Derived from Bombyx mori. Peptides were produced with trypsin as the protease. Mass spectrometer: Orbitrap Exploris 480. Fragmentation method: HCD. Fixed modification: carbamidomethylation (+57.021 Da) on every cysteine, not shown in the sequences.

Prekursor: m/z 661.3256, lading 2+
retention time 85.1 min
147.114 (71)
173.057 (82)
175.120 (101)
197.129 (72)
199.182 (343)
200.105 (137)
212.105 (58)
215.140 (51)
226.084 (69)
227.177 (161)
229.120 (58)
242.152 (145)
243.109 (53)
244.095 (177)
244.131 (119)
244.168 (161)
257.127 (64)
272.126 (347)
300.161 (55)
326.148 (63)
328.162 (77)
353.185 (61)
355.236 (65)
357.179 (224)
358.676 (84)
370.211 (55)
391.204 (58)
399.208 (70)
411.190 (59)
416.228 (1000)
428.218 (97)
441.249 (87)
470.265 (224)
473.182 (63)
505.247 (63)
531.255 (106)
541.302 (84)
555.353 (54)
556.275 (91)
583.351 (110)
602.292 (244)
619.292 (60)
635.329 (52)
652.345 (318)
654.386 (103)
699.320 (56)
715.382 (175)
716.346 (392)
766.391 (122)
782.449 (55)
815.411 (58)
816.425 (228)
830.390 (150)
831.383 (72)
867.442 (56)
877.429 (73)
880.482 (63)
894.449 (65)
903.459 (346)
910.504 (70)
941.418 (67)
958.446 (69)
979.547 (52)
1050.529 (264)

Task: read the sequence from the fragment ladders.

The precursor appears at m/z 661.3256 with charge 2+; its neutral mass is 1320.637 Da.

y ions: C-terminus first, starting mass water plus a proton (19.018):
y1 175.120: +156.102 = R
y 416.228: +241.108 = residues not identified by this step
y 531.255: +115.027 = D
y 602.292: +71.037 = A
y 715.382: +113.090 = L/I
y 816.425: +101.043 = T
y 903.459: +87.034 = S
y 1050.529: +147.070 = F
Interval from the last y ion to the full peptide (MH+): 271.11 = a mass that would fit D + R

b series from the N-terminal end, starting value H+ (1.007):
b2 173.057: +172.050 = a mass that would fit D + G
b3 272.126: +99.069 = V

That gives {172.050}VFSTLAD{241.108}R; these steps do not settle the rest. Read L as L or I.

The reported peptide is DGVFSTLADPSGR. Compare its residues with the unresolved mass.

172.050: DG, 172.048 by calculation
241.108: PSG, 241.106 by calculation
The peptide's calculated mass is 1320.631 Da.

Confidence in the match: 99%
Assignments: 173.06: b2, 175.12: y1, 244.13: a3, 272.13: b3, 416.23: y4, 531.26: y5, 602.29: y6, 715.38: y7, 816.43: y8, 903.46: y9, 1050.53: y10
Further peaks fit a co-eluting peptide: ILQDIAQQLQNPNNM[Oxidation]PK, 3+, precursor 661.01. Ions: 147.11: y1, 227.18: b2, 244.17: y2, 355.24: b3, 391.20: y3, 470.27: b4, 505.25: y4, 583.35: b5, 619.29: y5, 654.39: b6, 716.35: y6, 782.45: b7, 830.39: y7, 910.50: b8, 958.45: y8